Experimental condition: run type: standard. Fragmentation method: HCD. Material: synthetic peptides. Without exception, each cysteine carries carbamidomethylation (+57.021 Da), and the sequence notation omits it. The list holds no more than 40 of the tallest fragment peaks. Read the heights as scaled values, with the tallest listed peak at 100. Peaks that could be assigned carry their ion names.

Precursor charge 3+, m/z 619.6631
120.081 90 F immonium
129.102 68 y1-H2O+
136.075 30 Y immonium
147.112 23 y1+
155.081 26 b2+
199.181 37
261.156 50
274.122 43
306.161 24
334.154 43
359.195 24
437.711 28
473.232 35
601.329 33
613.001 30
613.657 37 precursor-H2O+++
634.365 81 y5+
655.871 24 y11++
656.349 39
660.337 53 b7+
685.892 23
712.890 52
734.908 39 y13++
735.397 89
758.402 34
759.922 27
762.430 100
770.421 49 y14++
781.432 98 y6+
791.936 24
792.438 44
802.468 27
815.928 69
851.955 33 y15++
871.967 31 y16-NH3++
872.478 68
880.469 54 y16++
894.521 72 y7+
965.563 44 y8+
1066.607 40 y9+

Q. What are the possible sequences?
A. PGYASALMTAIFPRFSK (very strong)

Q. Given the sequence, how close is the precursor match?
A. The error is +1.1 ppm, given a calculated m/z of 619.6624.